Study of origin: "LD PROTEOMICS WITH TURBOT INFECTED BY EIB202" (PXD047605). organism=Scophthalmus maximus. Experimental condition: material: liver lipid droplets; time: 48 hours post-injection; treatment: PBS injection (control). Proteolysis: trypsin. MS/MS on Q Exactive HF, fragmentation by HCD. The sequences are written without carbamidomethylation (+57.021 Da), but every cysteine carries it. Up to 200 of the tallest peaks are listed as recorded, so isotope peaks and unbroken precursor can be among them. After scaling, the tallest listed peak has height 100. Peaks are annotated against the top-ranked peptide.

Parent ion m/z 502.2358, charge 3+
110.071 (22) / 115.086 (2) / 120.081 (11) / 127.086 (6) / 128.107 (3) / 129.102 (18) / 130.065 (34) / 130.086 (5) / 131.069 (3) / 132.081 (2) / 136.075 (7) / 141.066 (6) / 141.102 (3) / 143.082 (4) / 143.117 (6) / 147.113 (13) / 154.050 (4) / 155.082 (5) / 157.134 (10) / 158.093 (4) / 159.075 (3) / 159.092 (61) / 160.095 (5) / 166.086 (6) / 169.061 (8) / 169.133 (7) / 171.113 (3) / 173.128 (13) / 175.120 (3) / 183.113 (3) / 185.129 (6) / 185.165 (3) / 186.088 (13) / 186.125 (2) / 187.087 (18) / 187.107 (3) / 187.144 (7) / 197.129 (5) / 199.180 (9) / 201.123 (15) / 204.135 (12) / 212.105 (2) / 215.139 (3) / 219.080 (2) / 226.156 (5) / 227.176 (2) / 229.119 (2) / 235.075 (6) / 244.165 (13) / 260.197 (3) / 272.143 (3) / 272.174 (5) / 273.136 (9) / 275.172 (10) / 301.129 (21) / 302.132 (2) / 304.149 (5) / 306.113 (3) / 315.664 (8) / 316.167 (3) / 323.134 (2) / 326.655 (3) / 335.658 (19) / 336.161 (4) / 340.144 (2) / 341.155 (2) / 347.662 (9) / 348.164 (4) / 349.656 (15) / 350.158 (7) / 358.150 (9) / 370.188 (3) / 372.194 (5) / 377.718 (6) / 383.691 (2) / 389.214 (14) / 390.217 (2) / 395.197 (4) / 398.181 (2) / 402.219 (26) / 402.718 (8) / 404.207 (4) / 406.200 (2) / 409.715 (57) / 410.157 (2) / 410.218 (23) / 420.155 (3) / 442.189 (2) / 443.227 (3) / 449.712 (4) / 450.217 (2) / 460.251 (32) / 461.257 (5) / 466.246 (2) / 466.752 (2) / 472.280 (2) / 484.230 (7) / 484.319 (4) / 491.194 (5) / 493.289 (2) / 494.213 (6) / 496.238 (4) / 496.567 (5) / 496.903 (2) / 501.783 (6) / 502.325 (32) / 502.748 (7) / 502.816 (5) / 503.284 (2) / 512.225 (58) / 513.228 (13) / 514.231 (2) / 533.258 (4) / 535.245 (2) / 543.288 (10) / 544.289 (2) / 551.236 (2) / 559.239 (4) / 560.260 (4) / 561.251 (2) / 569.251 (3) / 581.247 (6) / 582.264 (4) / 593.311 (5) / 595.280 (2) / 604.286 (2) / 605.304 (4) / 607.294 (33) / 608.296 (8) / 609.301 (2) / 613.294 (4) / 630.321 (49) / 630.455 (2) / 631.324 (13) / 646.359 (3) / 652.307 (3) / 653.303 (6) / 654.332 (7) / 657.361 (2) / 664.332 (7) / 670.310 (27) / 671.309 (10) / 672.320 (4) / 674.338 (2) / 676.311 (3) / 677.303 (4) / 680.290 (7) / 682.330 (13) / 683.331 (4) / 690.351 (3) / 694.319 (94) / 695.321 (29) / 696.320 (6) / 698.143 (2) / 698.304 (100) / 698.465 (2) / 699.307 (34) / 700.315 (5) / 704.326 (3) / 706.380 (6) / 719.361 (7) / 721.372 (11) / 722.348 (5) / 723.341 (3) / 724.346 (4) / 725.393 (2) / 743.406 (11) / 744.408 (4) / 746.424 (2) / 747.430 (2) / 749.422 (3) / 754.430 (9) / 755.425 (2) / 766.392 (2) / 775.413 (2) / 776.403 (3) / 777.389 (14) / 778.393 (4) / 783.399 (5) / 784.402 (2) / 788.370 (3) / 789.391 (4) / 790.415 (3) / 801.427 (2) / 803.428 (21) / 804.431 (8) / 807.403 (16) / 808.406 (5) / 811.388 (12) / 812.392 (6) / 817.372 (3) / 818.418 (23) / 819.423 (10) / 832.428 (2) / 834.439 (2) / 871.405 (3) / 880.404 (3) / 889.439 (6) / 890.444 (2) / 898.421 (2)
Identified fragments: 147.113 [y1 +K], 204.135 [y2 +G], 275.172 [y3 +A], 389.214 [y4 +N], 460.251 [y5 +A], 304.149 [y6++ +M[Oxidation]], 694.319 [y7 +S], 347.662 [y7++], 807.403 [y8 +L], 404.207 [y8++], 301.129 [b2 +HY], 358.150 [b3 +G], 512.225 [b5 +PG], 698.304 [b6 +W], 349.656 [b6++], 811.388 [b7 +L], 406.200 [b7++], 898.421 [b8 +S], 449.712 [b8++], 129.102 [y1-H2O], 130.086 [y1-NH3], 186.125 [y2-H2O], 187.107 [y2-NH3], 443.227 [y5-NH3], 543.288 [y6-CH4SO], 630.321 [y7-CH4SO], 676.311 [y7-H2O], 315.664 [y7-CH4SO++], 743.406 [y8-CH4SO], 789.391 [y8-H2O], 395.197 [y8-H2O++], 340.144 [b3-H2O], 494.213 [b5-H2O], 680.290 [b6-H2O], 880.404 [b8-H2O], 273.136 [a2], 484.230 [a5], 670.310 [a6], 783.399 [a7], 496.238 [precursor-H2O+++], 496.567 [precursor-NH3+++], 127.086 [internal GP-CO], 155.082 [internal GP], 158.093 [internal AN-CO], 173.128 [internal LS-CO], 183.113 [internal LS-H2O], 186.088 [internal AN], 201.123 [internal LS], 212.105 [internal GPG], 219.080 [internal M[Oxidation]A], 235.075 [internal SM[Oxidation]], 306.113 [internal SM[Oxidation]A], 398.181 [internal GPGW], 420.155 [internal SM[Oxidation]AN], 110.071 [immonium H], 136.075 [immonium Y], 159.092 [immonium W], 160.095 [immonium W isotope], 302.132 [b2 isotope], 316.167 [y7-CH4SO++ isotope], 348.164 [y7++ isotope], 350.158 [b6++ isotope], 390.217 [y4 isotope], 450.217 [b8++ isotope], 461.257 [y5 isotope], 496.903 [precursor-NH3+++ isotope], 513.228 [b5 isotope], 514.231 [b5 2nd isotope], 544.289 [y6-CH4SO isotope], 631.324 [y7-CH4SO isotope], 671.309 [a6 isotope], 695.321 [y7 isotope], 696.320 [y7 2nd isotope], 699.307 [b6 isotope], 700.315 [b6 2nd isotope], 744.408 [y8-CH4SO isotope], 784.402 [a7 isotope], 808.406 [y8 isotope], 812.392 [b7 isotope]
Candidate sequences:
* HYGPGWLSM[Oxidation]ANAGK - 90%
Mods: oxidation on M9
Formula: C67H97N19O19S
Monoisotopic mass: 1503.6929 Da
Mass error: -4.9 ppm
Intensity explained: 56%
Precursor neutral mass: 1503.686 Da